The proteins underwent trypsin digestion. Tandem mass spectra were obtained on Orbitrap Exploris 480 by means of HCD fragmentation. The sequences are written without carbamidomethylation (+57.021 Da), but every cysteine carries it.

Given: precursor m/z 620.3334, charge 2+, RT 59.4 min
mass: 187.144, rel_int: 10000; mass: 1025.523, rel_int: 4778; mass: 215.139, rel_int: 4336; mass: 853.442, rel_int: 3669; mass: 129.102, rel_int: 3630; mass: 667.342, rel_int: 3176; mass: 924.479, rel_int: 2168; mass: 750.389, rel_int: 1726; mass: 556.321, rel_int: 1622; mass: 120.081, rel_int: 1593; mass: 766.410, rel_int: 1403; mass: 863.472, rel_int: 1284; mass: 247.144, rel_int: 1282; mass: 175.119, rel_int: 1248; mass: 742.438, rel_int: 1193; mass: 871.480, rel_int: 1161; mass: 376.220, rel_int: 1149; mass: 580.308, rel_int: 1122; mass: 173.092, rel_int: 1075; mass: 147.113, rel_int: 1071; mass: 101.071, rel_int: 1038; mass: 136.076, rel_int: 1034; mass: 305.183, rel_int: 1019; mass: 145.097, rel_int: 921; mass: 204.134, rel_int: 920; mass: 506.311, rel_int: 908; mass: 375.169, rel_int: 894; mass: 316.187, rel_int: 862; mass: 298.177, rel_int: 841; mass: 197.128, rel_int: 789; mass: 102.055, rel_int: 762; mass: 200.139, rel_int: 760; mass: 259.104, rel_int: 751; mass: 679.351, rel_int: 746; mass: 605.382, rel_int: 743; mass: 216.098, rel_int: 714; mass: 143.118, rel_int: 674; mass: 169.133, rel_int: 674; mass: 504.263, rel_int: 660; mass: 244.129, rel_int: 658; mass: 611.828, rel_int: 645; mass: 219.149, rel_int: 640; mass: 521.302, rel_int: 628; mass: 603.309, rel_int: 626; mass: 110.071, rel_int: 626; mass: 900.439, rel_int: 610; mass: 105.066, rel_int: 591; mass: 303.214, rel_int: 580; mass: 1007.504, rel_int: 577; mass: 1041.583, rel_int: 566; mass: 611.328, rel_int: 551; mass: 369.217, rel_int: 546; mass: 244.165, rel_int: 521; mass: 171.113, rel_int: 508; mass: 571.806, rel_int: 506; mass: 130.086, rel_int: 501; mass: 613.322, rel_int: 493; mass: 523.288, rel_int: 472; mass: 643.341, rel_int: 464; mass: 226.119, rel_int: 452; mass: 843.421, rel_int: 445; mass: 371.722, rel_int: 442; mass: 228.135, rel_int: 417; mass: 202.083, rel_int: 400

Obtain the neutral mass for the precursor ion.
By the relation M = (m/z − 1.00728) × 2, M is 1238.652 Da.

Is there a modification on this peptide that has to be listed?
Modifications to report: none.

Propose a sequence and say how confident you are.
TLTASVSGFATGK
Probability correct: 99%

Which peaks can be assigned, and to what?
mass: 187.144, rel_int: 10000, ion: a2+; mass: 1025.523, rel_int: 4778, ion: y11+; mass: 215.139, rel_int: 4336, ion: b2+; mass: 853.442, rel_int: 3669, ion: y9+; mass: 129.102, rel_int: 3630, ion: y1-H2O+; mass: 667.342, rel_int: 3176, ion: y7+; mass: 924.479, rel_int: 2168, ion: y10+; mass: 750.389, rel_int: 1726, ion: ?; mass: 556.321, rel_int: 1622, ion: ?; mass: 120.081, rel_int: 1593, ion: imm F; mass: 766.410, rel_int: 1403, ion: y8+; mass: 863.472, rel_int: 1284, ion: ?; mass: 247.144, rel_int: 1282, ion: ?; mass: 175.119, rel_int: 1248, ion: ?; mass: 742.438, rel_int: 1193, ion: ?; mass: 871.480, rel_int: 1161, ion: ?; mass: 376.220, rel_int: 1149, ion: y4+; mass: 580.308, rel_int: 1122, ion: y6+; mass: 173.092, rel_int: 1075, ion: internal TA; mass: 147.113, rel_int: 1071, ion: y1+; mass: 101.071, rel_int: 1038, ion: ?; mass: 136.076, rel_int: 1034, ion: ?; mass: 305.183, rel_int: 1019, ion: y3+; mass: 145.097, rel_int: 921, ion: internal TA-CO; mass: 204.134, rel_int: 920, ion: y2+; mass: 506.311, rel_int: 908, ion: ?; mass: 375.169, rel_int: 894, ion: ?; mass: 316.187, rel_int: 862, ion: b3+; mass: 298.177, rel_int: 841, ion: b3-H2O+; mass: 197.128, rel_int: 789, ion: b2-H2O+; mass: 102.055, rel_int: 762, ion: ?; mass: 200.139, rel_int: 760, ion: ?; mass: 259.104, rel_int: 751, ion: ?; mass: 679.351, rel_int: 746, ion: ?; mass: 605.382, rel_int: 743, ion: ?; mass: 216.098, rel_int: 714, ion: ?; mass: 143.118, rel_int: 674, ion: ?; mass: 169.133, rel_int: 674, ion: ?; mass: 504.263, rel_int: 660, ion: y11-H2O++; mass: 244.129, rel_int: 658, ion: internal VSG; mass: 611.828, rel_int: 645, ion: precursor-H2O++ iso1; mass: 219.149, rel_int: 640, ion: ?; mass: 521.302, rel_int: 628, ion: ?; mass: 603.309, rel_int: 626, ion: ?; mass: 110.071, rel_int: 626, ion: ?; mass: 900.439, rel_int: 610, ion: ?; mass: 105.066, rel_int: 591, ion: ?; mass: 303.214, rel_int: 580, ion: ?; mass: 1007.504, rel_int: 577, ion: ?; mass: 1041.583, rel_int: 566, ion: ?; mass: 611.328, rel_int: 551, ion: precursor-H2O++; mass: 369.217, rel_int: 546, ion: b4-H2O+; mass: 244.165, rel_int: 521, ion: ?; mass: 171.113, rel_int: 508, ion: ?; mass: 571.806, rel_int: 506, ion: ?; mass: 130.086, rel_int: 501, ion: y1-NH3+; mass: 613.322, rel_int: 493, ion: ?; mass: 523.288, rel_int: 472, ion: y5+; mass: 643.341, rel_int: 464, ion: ?; mass: 226.119, rel_int: 452, ion: internal VSG-H2O; mass: 843.421, rel_int: 445, ion: ?; mass: 371.722, rel_int: 442, ion: ?; mass: 228.135, rel_int: 417, ion: ?; mass: 202.083, rel_int: 400, ion: ?
Likely also present: NAKETIDQVIAFNDKR/3 at m/z 621.33, with y1+ 175.12, y2+ 303.21, y5+ 679.35, y6+ 750.39, y7+ 863.47, b8+ 900.44